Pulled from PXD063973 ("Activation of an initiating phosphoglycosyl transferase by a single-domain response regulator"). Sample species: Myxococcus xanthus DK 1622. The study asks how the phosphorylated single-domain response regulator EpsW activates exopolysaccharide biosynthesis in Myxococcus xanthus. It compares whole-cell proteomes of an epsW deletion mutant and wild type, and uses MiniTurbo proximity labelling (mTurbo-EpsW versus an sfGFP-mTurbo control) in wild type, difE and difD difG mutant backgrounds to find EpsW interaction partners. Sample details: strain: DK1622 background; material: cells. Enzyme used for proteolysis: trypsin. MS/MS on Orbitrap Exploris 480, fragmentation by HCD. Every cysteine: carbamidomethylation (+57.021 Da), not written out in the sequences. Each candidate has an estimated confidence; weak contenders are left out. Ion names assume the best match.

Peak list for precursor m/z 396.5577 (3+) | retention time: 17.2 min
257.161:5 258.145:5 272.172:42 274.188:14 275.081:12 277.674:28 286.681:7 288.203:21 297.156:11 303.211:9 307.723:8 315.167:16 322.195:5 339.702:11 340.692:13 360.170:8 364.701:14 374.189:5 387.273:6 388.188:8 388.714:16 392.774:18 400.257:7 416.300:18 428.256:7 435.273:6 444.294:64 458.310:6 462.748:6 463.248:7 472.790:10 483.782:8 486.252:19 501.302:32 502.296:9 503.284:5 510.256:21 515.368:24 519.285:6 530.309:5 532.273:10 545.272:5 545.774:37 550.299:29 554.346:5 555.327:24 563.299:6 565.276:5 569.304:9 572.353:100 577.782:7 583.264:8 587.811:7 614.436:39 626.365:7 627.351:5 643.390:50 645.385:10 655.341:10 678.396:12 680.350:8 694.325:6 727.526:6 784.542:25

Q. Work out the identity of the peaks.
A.
| m/z | ion |
|---|---|
| 303.211 | y2 +KR |
| 416.300 | y3 +L |
| 515.368 | y4 +V |
| 614.436 | y5 +V |
| 307.723 | y5^2 |
| 727.526 | y6 +I |
| 784.542 | y7 +G |
| 392.774 | y7^2 |
| 472.790 | y8^2 +C |
| 501.302 | y9^2 +G |

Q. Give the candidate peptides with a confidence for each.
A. GEGCGIVVLKR (almost certain, 99%)